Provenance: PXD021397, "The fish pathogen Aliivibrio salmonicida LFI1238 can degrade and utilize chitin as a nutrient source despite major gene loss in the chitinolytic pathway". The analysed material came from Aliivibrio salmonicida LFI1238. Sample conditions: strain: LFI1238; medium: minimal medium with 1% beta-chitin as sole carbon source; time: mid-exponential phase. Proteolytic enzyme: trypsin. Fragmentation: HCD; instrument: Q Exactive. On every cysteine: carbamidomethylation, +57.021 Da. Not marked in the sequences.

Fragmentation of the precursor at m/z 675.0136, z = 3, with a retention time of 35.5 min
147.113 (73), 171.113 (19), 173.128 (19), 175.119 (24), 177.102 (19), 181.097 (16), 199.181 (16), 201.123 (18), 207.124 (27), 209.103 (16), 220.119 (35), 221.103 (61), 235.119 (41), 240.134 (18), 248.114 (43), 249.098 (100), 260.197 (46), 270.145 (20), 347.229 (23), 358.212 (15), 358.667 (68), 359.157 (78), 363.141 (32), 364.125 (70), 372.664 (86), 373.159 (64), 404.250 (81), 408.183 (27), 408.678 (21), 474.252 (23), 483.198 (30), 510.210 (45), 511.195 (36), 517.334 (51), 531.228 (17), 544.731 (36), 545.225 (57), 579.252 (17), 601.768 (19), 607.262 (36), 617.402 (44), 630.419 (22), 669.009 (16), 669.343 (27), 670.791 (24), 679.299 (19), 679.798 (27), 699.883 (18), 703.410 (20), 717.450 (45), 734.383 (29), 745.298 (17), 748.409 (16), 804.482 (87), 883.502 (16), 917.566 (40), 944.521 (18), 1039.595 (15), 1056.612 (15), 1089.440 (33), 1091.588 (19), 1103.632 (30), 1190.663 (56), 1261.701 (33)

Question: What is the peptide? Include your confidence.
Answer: QHDFPHASGELSSLIGSIK (confidence 99%)

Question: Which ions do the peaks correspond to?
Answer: y1 147.113 | internal IG 171.113 | internal LS-28 173.128 | internal LS 201.123 | internal PH-28 207.124 | internal HA 209.103 | internal PH 235.119 | b2-18 248.114 | b2-17 249.098 | y2 260.197 | y3 347.229 | b3-18 363.141 | b3-17 364.125 | b6-18^2+ 372.664 | b6-17^2+ 373.159 | y4 404.250 | b7-18^2+ 408.183 | b7-17^2+ 408.678 | b4-18 510.210 | b4-17 511.195 | y5 517.334 | b10-18^2+ 544.731 | b10-17^2+ 545.225 | internal PHASGE 579.252 | b11-17^2+ 601.768 | b5-18 607.262 | y6 630.419 | p-18^3+ 669.009 | p-17^3+ 669.343 | y14^2+ 699.883 | y7 717.450 | b6-17 745.298 | y15^2+ 748.409 | y8 804.482 | y9 917.566 | b10-17 1089.440 | y11 1103.632 | y12 1190.663 | y13 1261.701

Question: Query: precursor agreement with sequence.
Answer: We calculate m/z 675.0130, so the error is +0.9 ppm.

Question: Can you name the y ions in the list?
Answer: y1, y2, y3, y4, y5, y6, y7, y8, y9, y11, y12, y13, y14 and y15.

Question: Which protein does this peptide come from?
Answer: Fructose-1,6-bisphosphatase class 1 (fbp, B6EPV3), residues 15 to 33.

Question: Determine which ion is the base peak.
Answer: The ion b2-17 gives the peak at m/z 249.098; it corresponds to the first 2 residues (QH), charge 1+ after loss of ammonia.